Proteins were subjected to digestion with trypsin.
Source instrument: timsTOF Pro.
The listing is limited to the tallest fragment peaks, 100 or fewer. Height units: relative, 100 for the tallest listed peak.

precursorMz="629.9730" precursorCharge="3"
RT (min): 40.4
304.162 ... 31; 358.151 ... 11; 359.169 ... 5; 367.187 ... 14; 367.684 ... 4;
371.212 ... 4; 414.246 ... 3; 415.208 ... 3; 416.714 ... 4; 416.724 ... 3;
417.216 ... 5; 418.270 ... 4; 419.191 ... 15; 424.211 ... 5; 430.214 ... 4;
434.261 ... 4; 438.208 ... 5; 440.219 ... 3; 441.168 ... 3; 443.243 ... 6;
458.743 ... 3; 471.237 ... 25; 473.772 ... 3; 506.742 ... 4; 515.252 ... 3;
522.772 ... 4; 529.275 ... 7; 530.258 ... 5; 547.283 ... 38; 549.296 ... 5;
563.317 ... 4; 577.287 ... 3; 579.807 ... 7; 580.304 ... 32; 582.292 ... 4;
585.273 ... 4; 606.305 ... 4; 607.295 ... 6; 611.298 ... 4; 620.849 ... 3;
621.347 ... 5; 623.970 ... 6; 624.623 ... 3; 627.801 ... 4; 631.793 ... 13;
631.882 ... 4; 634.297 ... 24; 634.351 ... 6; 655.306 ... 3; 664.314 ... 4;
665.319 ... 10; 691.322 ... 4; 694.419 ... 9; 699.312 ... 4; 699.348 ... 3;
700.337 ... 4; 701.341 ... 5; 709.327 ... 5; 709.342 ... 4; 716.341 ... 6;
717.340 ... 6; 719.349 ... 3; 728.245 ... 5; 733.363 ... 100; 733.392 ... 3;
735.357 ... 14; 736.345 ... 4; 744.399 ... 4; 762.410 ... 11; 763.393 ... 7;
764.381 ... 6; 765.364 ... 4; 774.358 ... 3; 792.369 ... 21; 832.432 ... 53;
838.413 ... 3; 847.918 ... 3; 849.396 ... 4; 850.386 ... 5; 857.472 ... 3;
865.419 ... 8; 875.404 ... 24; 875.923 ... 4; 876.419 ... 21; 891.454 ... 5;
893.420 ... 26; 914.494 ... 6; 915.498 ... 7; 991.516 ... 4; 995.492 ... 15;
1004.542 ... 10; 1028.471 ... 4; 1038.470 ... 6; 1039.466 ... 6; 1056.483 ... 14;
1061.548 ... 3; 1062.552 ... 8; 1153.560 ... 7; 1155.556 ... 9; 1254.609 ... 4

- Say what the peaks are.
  {"304.162": "y2", "358.151": "b3", "359.169": "b6-18^2", "367.187": "y5^2", "416.724": "y6^2", "419.191": "y3", "438.208": "b8-18^2", "440.219": "YIY internal", "443.243": "a4", "471.237": "b4", "529.275": "y4-18", "530.258": "y4-17", "547.283": "y4", "577.287": "y9^2", "606.305": "a5", "623.970": "p-18^3", "627.801": "y10^2", "634.297": "b5", "700.337": "y11-18^2", "709.342": "y11^2", "716.341": "y5-17", "717.340": "b6-18", "733.363": "y5", "735.357": "b6", "774.358": "b7-18", "792.369": "b7", "832.432": "y6", "838.413": "y13-18^2", "865.419": "a8", "875.404": "b8-18", "875.923": "y14^2", "893.420": "b8", "995.492": "y7", "1038.470": "b9-18", "1039.466": "b9-18 M+1", "1056.483": "b9", "1153.560": "y9", "1155.556": "b10", "1254.609": "y10"}

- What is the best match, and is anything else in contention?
  HGYIYTGTYVWKDER
P(correct): 0.99

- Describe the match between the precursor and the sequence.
  With a calculated m/z of 629.9723, the error comes to +1.1 ppm.